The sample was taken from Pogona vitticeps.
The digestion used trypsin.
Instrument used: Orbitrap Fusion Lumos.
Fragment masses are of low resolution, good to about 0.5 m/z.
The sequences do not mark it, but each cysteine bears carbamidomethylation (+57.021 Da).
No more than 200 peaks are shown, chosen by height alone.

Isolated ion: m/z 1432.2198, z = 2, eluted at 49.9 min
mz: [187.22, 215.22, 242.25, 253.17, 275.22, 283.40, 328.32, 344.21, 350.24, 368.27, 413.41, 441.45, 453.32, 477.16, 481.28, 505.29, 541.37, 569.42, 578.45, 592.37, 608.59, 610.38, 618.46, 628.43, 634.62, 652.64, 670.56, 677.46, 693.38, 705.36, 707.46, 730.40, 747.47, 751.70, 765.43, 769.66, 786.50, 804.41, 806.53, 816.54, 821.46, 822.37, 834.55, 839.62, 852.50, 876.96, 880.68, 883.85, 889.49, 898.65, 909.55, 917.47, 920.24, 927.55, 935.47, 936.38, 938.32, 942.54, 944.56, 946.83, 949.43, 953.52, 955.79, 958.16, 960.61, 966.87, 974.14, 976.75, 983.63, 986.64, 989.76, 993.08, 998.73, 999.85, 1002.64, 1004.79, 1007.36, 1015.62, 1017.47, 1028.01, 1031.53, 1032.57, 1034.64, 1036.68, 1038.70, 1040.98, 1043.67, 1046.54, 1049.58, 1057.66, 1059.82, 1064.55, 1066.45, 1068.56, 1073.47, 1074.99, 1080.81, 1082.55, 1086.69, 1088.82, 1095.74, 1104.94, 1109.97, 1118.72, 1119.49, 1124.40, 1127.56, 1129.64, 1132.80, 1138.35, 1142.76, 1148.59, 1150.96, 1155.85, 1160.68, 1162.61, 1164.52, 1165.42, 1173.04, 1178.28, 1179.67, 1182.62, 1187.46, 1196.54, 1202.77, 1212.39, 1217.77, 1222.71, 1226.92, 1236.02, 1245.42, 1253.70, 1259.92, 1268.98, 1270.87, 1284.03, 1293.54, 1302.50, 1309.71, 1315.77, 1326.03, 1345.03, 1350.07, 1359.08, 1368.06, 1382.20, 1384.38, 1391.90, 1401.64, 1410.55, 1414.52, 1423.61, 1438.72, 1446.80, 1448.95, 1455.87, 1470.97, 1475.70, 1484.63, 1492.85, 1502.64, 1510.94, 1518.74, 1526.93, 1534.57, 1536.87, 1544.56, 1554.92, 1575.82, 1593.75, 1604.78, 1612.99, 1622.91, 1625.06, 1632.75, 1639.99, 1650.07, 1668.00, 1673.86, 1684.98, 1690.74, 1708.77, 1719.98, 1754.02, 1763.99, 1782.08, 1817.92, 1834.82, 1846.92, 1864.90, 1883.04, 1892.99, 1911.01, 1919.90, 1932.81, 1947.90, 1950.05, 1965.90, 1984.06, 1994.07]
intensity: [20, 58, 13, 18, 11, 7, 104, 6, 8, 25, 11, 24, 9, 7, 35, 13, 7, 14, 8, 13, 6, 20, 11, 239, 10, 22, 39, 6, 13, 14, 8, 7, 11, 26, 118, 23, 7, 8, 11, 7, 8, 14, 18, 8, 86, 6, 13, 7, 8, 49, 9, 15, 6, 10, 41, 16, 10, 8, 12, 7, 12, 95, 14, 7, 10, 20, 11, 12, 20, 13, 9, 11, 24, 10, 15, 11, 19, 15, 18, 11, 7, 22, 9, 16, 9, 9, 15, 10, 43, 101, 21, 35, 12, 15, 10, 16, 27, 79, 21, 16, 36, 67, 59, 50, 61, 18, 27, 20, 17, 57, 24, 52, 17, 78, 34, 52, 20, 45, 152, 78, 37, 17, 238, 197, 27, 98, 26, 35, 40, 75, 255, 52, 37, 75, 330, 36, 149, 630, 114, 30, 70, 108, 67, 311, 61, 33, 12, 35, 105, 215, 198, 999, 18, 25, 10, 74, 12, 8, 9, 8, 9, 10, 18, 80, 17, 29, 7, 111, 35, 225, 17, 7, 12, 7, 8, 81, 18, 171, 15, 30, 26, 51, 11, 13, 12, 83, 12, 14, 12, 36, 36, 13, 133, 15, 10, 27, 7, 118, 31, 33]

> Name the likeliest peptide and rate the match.
TLLIKTVETRDGQVINETSHHDDLE
Probability correct: 0.99

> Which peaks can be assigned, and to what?
b2 = 215.22; b3 = 328.32; b4 = 441.45; y5-H2O = 610.38; y5 = 628.43; b6-H2O = 652.64; b6 = 670.56; b7-H2O = 751.70; y6 = 765.43; b7 = 769.66; y7 = 852.50; b8 = 898.65; y8-H2O = 935.47; y8-H2O iso1 = 936.38; y8 = 953.52; y9-H2O = 1064.55; y9 = 1082.55; b10 = 1155.85; b21^2+ = 1187.46; y10 = 1196.54; y21^2+ = 1212.39; b11-NH3 = 1253.70; b11 = 1270.87; b23^2+ = 1302.50; y11 = 1309.71; b24^2+ = 1359.08; precursor-H2O^2+ = 1423.61; b13 = 1455.87; a14 = 1526.93; b14 = 1554.92; y14-H2O = 1575.82; y14 = 1593.75; a15 = 1639.99; b15 = 1668.00; y15-H2O = 1690.74; y15 = 1708.77; b16 = 1782.08; y16 = 1864.90; b17 = 1911.01; y17-H2O = 1947.90; y17 = 1965.90; b18-H2O = 1994.07

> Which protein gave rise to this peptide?
Vimentin (VIM, A0A6J0UNM8), residues 439 to 463.

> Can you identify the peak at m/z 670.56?
For m/z 670.56, the assignment is b6: the first 6 residues (TLLIKT), charge 1+.

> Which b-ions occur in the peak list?
b2, b3, b4, b6, b7, b8, b10, b11, b13, b14, b15, b16, b17, b21, b23 and b24.